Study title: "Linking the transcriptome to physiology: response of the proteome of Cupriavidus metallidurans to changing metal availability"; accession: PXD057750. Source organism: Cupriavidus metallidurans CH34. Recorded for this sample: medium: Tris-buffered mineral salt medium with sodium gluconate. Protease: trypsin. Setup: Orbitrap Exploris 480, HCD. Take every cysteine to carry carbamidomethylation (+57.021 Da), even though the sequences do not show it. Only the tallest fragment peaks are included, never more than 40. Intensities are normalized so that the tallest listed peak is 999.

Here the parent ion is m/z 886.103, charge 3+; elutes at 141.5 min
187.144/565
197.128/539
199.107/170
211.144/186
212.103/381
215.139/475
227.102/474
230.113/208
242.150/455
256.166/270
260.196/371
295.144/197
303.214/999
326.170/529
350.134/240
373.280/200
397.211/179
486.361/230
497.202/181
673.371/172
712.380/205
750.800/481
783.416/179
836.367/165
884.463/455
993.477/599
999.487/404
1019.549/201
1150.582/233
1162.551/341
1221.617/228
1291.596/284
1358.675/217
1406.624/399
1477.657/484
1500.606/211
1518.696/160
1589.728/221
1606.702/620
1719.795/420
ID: AAIQTWPEVAACHAMTGEMDLLLK
Posterior probability: 0.90
PTMs: only the fixed ones; Elemental formula: C116H186N30O35S3; Calculated mass: 2655.2859 Da; Share of listed intensity explained: 31%; Cleavages seen: 10 of 23; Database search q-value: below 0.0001; Organism: Cupriavidus metallidurans; Observed mass: 2655.287 Da
Labelled peaks: 260.196 = y2, 373.280 = y3, 187.144 = y3++, 486.361 = y4, 1019.549 = y9, 1150.582 = y10, 1221.617 = y11, 1358.675 = y12, 1518.696 = y13, 993.477 = y18++, 256.166 = b3, 242.150 = internal VAA, 326.170 = internal PEV
Probable second peptide in the scan: LTESDFFVIEADEYDTAFFDKR, 3+, precursor 886.75. Ions: 215.139 = b2, 303.214 = y2, 712.380 = y5, 783.416 = y6, 884.463 = y7, 999.487 = y8, 1162.551 = y9, 1291.596 = y10, 1406.624 = y11, 1477.657 = y12, 1606.702 = y13